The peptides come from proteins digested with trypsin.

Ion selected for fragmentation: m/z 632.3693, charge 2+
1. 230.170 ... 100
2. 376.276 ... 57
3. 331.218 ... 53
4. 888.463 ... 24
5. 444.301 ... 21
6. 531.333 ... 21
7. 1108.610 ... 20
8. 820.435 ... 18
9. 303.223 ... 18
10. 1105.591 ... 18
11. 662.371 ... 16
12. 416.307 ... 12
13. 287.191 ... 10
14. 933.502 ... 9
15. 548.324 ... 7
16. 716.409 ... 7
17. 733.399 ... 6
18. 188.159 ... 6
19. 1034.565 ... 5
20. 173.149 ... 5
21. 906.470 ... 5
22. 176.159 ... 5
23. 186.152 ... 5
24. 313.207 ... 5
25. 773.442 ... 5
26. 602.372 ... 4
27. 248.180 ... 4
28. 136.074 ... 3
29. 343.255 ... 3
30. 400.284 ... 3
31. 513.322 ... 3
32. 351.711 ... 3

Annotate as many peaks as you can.
376.276 = y1 +K(tmt), 548.324 = y3 +GD, 662.371 = y4 +N, 733.399 = y5 +A, 820.435 = y6 +S, 331.218 = b1 +(tmt)-T, 444.301 = b2 +I, 531.333 = b3 +S, 602.372 = b4 +A, 716.409 = b5 +N, 773.442 = b6 +G, 888.463 = b7 +D, 513.322 = b3-H2O, 303.223 = a1, 416.307 = a2, 230.170 = cleaved tag

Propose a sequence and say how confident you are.
(tmt)-TISANGDK(tmt), 0.99

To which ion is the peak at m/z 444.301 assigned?
At m/z 444.301: b2, corresponding to the first 2 residues (TI), charge 1+.

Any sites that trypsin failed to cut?
The peptide contains none.

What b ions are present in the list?
b1, b2, b3, b4, b5, b6 and b7.

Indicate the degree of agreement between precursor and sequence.
The deviation from the calculated m/z of 632.3691 is +0.3 ppm.